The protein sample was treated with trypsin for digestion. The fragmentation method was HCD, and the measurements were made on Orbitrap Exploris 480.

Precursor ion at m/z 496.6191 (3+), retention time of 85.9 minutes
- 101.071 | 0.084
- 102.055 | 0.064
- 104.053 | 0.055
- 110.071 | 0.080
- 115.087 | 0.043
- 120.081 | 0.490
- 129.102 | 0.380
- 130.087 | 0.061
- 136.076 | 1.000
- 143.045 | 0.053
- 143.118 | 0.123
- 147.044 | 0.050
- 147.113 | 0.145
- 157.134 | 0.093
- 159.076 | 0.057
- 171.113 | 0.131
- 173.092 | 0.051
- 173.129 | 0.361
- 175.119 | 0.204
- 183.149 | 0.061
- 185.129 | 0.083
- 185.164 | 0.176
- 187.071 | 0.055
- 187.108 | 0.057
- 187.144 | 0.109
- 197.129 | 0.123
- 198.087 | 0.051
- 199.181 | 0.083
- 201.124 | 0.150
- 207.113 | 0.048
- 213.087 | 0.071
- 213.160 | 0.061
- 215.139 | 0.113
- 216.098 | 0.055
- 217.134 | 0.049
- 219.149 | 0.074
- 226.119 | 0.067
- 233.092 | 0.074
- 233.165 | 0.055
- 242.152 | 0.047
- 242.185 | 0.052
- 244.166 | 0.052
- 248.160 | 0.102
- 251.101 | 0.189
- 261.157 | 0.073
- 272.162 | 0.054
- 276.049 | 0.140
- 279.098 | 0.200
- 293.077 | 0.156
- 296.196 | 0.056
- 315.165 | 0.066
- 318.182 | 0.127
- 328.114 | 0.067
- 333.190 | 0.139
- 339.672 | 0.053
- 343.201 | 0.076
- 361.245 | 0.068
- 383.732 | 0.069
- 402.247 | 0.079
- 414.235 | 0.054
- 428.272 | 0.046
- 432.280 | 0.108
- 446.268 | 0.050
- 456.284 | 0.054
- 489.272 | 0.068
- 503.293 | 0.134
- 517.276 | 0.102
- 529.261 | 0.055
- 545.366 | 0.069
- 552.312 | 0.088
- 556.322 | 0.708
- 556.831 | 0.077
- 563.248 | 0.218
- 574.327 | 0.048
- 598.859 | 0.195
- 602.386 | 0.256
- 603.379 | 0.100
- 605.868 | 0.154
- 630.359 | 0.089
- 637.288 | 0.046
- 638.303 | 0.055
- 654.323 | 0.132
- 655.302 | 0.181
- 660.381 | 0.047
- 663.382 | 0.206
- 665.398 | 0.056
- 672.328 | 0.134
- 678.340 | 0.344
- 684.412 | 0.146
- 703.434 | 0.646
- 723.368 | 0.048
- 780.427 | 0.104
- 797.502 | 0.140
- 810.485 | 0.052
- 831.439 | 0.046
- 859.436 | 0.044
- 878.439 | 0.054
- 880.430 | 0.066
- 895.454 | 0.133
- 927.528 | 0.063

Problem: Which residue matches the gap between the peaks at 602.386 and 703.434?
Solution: The gap is 101.048, which matches threonine (T), residue mass 101.048.

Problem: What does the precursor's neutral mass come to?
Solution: Computed: 1486.835 Da. Method: (m/z − 1.00728) × 3.

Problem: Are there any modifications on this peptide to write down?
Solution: Modifications to report: none.

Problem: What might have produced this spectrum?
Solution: QSIATNGITGIALTK
Match confidence: almost certain, 99%

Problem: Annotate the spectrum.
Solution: 101.071: a1, 129.102: y1-H2O, 130.087: y1-NH3, 147.113: y1, 198.087: b2-H2O, 216.098: b2, 248.160: y2, 361.245: y3, 428.272: y9-H2O²⁺, 432.280: y4, 545.366: y5, 602.386: y6, 654.323: b7-H2O, 655.302: b7-NH3, 672.328: b7, 703.434: y7
Apparently also in the isolation window: YDVSNLLKPGLNR (3+), giving 175.119: y1, 279.098: b2, 402.247: y3, 556.322: y5, 684.412: y6, 797.502: y7